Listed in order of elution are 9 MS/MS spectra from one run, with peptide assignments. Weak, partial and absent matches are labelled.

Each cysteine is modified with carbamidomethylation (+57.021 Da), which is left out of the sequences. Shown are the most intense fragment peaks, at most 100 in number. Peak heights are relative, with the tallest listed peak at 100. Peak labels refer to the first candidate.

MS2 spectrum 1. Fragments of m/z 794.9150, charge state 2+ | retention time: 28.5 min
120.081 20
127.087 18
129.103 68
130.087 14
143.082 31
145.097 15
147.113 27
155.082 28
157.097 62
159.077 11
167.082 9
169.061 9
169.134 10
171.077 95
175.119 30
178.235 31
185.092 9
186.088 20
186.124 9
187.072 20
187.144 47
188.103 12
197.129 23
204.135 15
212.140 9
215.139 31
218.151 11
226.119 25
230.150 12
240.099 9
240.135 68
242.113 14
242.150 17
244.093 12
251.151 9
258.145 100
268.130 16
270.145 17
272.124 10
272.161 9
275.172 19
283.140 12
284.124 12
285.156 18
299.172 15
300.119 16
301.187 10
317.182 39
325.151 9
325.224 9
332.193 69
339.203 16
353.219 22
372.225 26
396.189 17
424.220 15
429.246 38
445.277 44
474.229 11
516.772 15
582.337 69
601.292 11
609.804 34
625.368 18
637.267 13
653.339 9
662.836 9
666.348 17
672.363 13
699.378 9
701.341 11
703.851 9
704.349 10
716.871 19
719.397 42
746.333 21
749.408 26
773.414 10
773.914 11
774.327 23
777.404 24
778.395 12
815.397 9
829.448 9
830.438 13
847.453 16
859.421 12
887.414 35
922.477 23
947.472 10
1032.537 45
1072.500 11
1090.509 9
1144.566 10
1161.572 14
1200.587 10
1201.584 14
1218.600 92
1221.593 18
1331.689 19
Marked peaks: y1 (147.113); y2 (218.151); y3 (275.172); y4 (332.193); y5 (445.277); y6 (582.337); y7 (719.397); y8 (847.453); y10 (1032.537); y10++ (516.772); y11 (1161.572); y12 (1218.600); y12++ (609.804); y13 (1331.689); y13++ (666.348); y14++ (716.871); b1 (157.097); b2 (258.145); y1-NH3 (130.087); y12-H2O (1200.587); y12-NH3 (1201.584); y12-NH3++ (601.292); b2-H2O (240.135); b3-H2O (353.219); a1 (129.103); a2 (230.150); int(GE-CO) (159.077); int(GE-H2O) (169.061); int(GQ) (186.088); int(GE) (187.072); int(TI-CO) (187.144); int(TI-H2O) (197.129); int(TI) (215.139); int(GEG) (244.093); int(HL) (251.151); int(TIG) (272.161); int(LGGA) (299.172)
Suggested sequence: [Carbamyl]-LTIGEGQQHHLGGAK
How sure: 0.90
Theoretical neutral mass: 1587.8118 Da
Observed mass: 1587.815 Da
Order not shown by the fragments: G6-Q7

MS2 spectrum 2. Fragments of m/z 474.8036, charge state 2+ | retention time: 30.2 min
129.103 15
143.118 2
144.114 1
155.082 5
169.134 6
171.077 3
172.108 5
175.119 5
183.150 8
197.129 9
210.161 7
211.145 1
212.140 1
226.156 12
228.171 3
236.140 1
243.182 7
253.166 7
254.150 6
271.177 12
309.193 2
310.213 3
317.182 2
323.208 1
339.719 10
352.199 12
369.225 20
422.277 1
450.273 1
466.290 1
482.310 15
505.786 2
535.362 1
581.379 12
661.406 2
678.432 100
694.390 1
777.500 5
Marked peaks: y1 (175.119); y3 (369.225); y4 (482.310); y5 (581.379); y6 (678.432); y6++ (339.719); y7 (777.500); b1 (172.108); b2 (271.177); y3-NH3 (352.199); y6-NH3 (661.406); b2-H2O (253.166); b2-NH3 (254.150); b4-NH3 (450.273); a1 (144.114); a2 (243.182); prec-NH3++ (466.290); int(VP-CO) (169.134); int(IP-CO) (183.150); int(VP) (197.129); int(IP) (211.145); int(PVI) (310.213)
Suggested sequence: [Carbamyl]-KVPVIPPR
How sure: 0.90
Theoretical neutral mass: 947.5916 Da
Observed mass: 947.593 Da
Order not shown by the fragments: none

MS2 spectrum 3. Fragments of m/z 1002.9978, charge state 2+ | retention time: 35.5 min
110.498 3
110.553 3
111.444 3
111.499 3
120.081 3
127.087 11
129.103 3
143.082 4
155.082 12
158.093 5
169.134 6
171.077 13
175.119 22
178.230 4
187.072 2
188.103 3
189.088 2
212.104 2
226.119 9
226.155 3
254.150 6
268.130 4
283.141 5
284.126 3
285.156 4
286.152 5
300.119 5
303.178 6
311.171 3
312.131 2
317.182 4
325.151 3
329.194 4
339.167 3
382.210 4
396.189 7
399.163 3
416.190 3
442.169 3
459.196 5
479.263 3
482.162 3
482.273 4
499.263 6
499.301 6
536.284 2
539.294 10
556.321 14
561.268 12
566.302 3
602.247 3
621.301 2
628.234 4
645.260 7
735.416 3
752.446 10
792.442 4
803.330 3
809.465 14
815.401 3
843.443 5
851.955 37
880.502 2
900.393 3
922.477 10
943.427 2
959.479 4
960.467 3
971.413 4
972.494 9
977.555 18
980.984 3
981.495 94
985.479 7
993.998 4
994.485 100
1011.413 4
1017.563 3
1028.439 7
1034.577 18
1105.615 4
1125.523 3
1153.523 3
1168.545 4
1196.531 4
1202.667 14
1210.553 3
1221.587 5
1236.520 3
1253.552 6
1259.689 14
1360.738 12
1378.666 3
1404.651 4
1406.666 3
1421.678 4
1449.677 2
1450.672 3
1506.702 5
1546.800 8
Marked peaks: y1 (175.119); y3 (303.178); y5 (499.301); y6 (556.321); y8 (752.446); y9 (809.465); y10 (880.502); y11 (977.555); y12 (1034.577); y13 (1105.615); y14 (1202.667); y15 (1259.689); y16 (1360.738); y18 (1546.800); y19++ (851.955); b4 (459.196); b6 (645.260); b8 (803.330); b10 (971.413); b11 (1028.439); b13 (1196.531); b14 (1253.552); b16 (1449.677); b17 (1506.702); y1-NH3 (158.093); y3-NH3 (286.152); y5-NH3 (482.273); y6-NH3 (539.294); y8-NH3 (735.416); y9-NH3 (792.442); y19-NH3++ (843.443); b4-NH3 (442.169); b6-NH3 (628.234); b11-NH3 (1011.413); b14-NH3 (1236.520); a10 (943.427); a13 (1168.545); a16 (1421.678); prec-H2O++ (993.998); prec-NH3++ (994.485); int(GP-CO) (127.087); int(GP) (155.082); int(GE) (187.072); int(GPA) (226.119); int(GPV) (254.150); int(GPAG) (283.141); int(GPVG) (311.171); int(PAGPVG) (479.263); b16 isotope (1450.672)
Suggested sequence: [Carbamyl]-SGDRGETGPAGPAGPVGPVGAR
How sure: 0.80
Competing matches: anything else, 0.20
Observed mass: 2003.981 Da

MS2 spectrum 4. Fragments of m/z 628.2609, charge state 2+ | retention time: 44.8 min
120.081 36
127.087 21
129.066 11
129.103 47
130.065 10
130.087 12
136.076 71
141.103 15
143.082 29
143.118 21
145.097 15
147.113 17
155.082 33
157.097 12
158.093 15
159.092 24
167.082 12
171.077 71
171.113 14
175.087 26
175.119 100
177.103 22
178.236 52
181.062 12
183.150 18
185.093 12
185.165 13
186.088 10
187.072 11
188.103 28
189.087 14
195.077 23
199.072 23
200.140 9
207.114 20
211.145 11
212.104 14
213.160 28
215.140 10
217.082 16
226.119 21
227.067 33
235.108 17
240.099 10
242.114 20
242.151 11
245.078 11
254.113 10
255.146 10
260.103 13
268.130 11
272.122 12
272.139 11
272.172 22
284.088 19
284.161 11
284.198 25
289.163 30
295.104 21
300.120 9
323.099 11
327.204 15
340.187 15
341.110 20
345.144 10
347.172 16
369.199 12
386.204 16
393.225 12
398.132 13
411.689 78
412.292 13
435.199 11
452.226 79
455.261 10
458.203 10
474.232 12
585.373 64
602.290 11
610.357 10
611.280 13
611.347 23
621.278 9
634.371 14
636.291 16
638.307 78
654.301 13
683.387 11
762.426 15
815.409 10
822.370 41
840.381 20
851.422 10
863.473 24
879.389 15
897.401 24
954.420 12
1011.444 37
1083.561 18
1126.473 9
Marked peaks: y1 (175.119); y2 (289.163); y3 (452.226); y4 (638.307); y5 (840.381); y6 (897.401); y7 (954.420); y8 (1011.444); y9 (1126.473); b2 (245.078); y1-NH3 (158.093); y2-NH3 (272.139); y3-NH3 (435.199); y4-NH3 (621.278); b2-H2O (227.067); b3-H2O (284.088); b4-H2O (341.110); b5-H2O (398.132); a2 (217.082); imm Y (136.076); imm W (159.092)
Suggested sequence: EDGGGW[Oxidation]WYNR
How sure: 0.70
Competing matches: anything else, 0.30
Observed mass: 1254.507 Da

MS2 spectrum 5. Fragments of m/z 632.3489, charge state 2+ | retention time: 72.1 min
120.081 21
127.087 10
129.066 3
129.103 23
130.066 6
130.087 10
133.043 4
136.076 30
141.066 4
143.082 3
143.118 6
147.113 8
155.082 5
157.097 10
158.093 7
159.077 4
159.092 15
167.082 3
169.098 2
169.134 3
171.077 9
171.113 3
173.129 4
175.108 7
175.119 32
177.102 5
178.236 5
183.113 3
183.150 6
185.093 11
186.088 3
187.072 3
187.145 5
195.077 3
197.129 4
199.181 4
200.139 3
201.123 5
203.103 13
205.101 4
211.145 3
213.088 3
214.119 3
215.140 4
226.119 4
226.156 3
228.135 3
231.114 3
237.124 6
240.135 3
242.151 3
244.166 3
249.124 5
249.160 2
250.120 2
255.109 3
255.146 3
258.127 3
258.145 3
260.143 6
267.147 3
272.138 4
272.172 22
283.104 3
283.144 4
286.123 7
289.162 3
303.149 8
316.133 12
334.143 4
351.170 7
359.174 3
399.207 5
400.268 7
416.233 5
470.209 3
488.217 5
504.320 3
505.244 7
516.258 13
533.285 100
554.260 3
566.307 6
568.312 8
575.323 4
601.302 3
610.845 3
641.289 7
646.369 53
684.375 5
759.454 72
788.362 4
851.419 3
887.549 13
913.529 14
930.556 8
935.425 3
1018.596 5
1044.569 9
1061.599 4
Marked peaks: y1 (175.119); y2 (289.162); y4 (533.285); y5 (646.369); y6 (759.454); y7 (930.556); y8 (1061.599); b2 (203.103); b3 (334.143); b4 (505.244); y1-NH3 (158.093); y2-NH3 (272.138); y4-NH3 (516.258); y7-NH3 (913.529); y8-NH3 (1044.569); b2-H2O (185.093); b3-H2O (316.133); b4-NH3 (488.217); b5-NH3 (601.302); a2 (175.108); int(IP-CO) (183.150); int(IP) (211.145); int(MK[Carbamyl]) (303.149); int(PFN) (359.174); int(MK[Carbamyl]I) (416.233); imm F (120.081)
Suggested sequence: TTMK[Carbamyl]IIPFNR
How sure: 0.90
Theoretical neutral mass: 1262.6805 Da
Observed mass: 1262.683 Da
Order not shown by the fragments: P7-F8

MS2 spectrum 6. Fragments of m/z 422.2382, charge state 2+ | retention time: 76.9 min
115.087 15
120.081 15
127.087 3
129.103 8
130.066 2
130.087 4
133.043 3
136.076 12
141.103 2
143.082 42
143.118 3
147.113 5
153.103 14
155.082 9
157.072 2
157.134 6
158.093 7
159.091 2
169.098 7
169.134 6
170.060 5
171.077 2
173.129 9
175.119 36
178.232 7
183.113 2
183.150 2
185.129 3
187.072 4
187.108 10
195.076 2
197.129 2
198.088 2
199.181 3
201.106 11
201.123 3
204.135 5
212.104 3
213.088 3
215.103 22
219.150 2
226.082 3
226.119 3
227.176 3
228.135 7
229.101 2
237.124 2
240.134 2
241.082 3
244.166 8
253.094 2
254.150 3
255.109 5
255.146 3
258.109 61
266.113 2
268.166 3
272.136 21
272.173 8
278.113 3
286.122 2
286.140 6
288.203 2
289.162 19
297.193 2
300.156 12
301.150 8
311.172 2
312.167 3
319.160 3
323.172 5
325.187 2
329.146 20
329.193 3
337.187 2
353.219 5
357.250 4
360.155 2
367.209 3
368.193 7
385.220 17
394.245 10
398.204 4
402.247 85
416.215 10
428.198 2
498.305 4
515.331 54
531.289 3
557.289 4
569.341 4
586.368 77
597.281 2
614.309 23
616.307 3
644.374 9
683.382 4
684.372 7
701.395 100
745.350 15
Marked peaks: y1 (175.119); y2 (289.162); y3 (402.247); y4 (515.331); y5 (586.368); y6 (701.395); b1 (143.082); b2 (258.109); b3 (329.146); y1-NH3 (158.093); y2-NH3 (272.136); y3-NH3 (385.220); y4-NH3 (498.305); y5-NH3 (569.341); y6-H2O (683.382); y6-NH3 (684.372); a1 (115.087); a3 (301.150); int(AI-CO) (157.134); int(AI) (185.129); int(DA) (187.072); int(IL-CO) (199.181); int(IL) (227.176); int(LN) (228.135); int(DAI) (300.156)
Suggested sequence: [Carbamyl]-VDAILNR
How sure: 0.90
Theoretical neutral mass: 842.4610 Da
Observed mass: 842.462 Da
Order not shown by the fragments: none

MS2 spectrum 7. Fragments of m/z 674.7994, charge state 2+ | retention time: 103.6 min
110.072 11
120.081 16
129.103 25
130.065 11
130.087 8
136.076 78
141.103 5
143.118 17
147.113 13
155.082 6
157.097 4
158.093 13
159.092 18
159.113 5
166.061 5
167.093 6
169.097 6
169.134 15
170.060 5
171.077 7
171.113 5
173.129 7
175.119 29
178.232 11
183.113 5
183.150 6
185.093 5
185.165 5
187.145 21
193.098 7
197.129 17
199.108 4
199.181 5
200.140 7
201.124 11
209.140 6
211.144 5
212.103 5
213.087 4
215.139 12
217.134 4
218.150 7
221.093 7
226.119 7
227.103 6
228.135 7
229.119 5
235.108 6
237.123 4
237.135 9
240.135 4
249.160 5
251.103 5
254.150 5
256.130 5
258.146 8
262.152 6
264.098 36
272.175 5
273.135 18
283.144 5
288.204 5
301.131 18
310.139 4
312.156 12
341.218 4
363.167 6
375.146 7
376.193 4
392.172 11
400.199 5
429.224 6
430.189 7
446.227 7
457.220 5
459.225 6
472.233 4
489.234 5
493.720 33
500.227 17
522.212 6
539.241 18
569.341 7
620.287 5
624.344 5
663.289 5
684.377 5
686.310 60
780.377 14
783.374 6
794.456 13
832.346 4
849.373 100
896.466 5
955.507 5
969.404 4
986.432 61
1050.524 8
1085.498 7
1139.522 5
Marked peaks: y1 (175.119); y3 (392.172); y4 (539.241); y5 (686.310); y6 (849.373); y7 (986.432); y7++ (493.720); y8 (1085.498); b2 (264.098); b3 (363.167); b4 (500.227); b5 (663.289); y1-NH3 (158.093); y3-NH3 (375.146); y4-NH3 (522.212); y6-NH3 (832.346); y7-NH3 (969.404); a4 (472.233); int(VH-CO) (209.140); int(VH) (237.135); int(HY-CO) (273.135); int(HY) (301.131); int(YVH) (400.199); imm H (110.072); imm F (120.081); imm Y (136.076)
Suggested sequence: [Carbamyl]-GYVHYFFGCR
How sure: 0.90
Theoretical neutral mass: 1347.5819 Da
Observed mass: 1347.584 Da
Order not shown by the fragments: G1-Y2, G8-C9

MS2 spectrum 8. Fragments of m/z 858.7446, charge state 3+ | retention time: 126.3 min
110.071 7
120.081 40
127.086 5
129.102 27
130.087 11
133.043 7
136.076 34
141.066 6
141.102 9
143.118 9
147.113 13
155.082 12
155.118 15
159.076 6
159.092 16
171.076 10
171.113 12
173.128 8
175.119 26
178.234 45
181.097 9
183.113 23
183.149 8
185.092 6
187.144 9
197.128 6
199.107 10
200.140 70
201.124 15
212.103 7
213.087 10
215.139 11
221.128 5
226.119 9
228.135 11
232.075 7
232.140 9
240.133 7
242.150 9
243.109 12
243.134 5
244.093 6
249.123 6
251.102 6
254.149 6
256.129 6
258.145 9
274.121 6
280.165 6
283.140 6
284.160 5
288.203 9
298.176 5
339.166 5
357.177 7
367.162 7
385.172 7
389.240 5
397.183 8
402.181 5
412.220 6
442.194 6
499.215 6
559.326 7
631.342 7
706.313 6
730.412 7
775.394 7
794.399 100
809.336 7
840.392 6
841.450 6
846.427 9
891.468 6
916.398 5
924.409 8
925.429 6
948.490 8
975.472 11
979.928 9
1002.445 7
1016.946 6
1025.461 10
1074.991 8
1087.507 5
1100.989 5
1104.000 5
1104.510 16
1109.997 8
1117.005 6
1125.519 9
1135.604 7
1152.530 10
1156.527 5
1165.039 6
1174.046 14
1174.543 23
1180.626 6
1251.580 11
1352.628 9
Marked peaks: y1 (147.113); y3 (389.240); y5 (631.342); y6 (730.412); y9 (1135.604); y16++ (1025.461); y17++ (1074.991); y18++ (1125.519); y19++ (1174.046); b2 (228.135); y1-H2O (129.102); y1-NH3 (130.087); y2-H2O (258.145); y7-H2O (841.450); y16-NH3++ (1016.946); y18-NH3++ (1117.005); y19-H2O++ (1165.039); a2 (200.140); int(PTV-H2O) (280.165); int(PTV) (298.176); int(NLE-H2O) (339.166); int(NLE) (357.177); int(PTVN) (412.220); imm Y (136.076); y19++ isotope (1174.543)
Suggested sequence: NIPTVNENLENYYLEVNQLEK, carrying a potassium ion in place of a proton (+37.956 Da) at an undetermined site
How sure: 0.40
Competing matches: anything else, 0.60
Observed mass: 2573.212 Da

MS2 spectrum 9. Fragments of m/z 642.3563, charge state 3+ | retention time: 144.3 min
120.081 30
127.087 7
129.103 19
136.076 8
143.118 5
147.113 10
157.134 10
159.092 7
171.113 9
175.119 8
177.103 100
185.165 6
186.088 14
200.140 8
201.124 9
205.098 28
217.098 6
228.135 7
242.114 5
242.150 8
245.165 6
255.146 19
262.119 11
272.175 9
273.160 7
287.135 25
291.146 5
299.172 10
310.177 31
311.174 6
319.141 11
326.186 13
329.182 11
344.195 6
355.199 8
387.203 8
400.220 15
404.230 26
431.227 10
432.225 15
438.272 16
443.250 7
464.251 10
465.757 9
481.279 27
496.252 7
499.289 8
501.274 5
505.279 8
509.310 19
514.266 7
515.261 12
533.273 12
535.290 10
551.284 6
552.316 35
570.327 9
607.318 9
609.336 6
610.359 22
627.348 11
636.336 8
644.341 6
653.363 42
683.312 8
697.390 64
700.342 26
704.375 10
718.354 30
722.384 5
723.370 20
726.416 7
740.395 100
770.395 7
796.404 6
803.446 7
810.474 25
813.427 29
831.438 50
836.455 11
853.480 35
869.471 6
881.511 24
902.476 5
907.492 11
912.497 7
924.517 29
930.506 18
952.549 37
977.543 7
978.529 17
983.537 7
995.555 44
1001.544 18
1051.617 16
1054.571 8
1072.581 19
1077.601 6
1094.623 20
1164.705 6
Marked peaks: y1 (147.113); y2 (310.177); y3 (481.279); y4 (552.316); y5 (653.363); y6 (740.395); y7 (853.480); y8 (924.517); y9 (995.555); y10 (1094.623); b2 (205.098); b3 (262.119); b4 (319.141); b5 (432.225); b6 (533.273); b8 (718.354); b9 (831.438); b10 (930.506); b11 (1001.544); b12 (1072.581); y1-H2O (129.103); y3-NH3 (464.251); y4-NH3 (535.290); y5-NH3 (636.336); y6-H2O (722.384); y6-NH3 (723.370); y7-NH3 (836.455); y8-NH3 (907.492); y9-H2O (977.543); y9-NH3 (978.529); y10-NH3 (1077.601); b6-H2O (515.261); b8-H2O (700.342); b9-H2O (813.427); b10-H2O (912.497); b11-H2O (983.537); b12-H2O (1054.571); a2 (177.103); a4 (291.146); a5 (404.230); a6 (505.279); a9 (803.446); int(GL-CO) (143.118); int(GL) (171.113); int(GQ) (186.088); int(LS) (201.124); int(GGL) (228.135); int(QI) (242.150); int(TGQ) (287.135); int(GQI) (299.172); int(TAK[Carbamyl]-H2O) (326.186); int(GGLT) (329.182); int(TAK[Carbamyl]) (344.195); int(LTGQ) (400.220); int(STAK[Carbamyl]) (431.227); imm F (120.081); imm Y (136.076)
Suggested sequence: GFGGLTGQIVAALSTAK[Carbamyl]YK
How sure: 0.90
Theoretical neutral mass: 1924.0418 Da
Observed mass: 1924.047 Da
Order not shown by the fragments: G1-F2, G7-Q8

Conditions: Organism(s): Homo sapiens. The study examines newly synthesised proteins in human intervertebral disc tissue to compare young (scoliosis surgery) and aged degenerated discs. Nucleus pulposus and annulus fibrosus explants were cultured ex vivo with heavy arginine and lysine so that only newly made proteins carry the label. Sample details: material: nucleus pulposus; treatment: ex vivo explant culture with heavy arginine and lysine in hypoxia (1% oxygen); time: 7 days; medium: arginine- and lysine-free alpha-MEM with 10% dialysed FBS, Arg6 and Lys4. Digestion protease: trypsin. Fragment spectra were generated by HCD and measured on Orbitrap Fusion Lumos.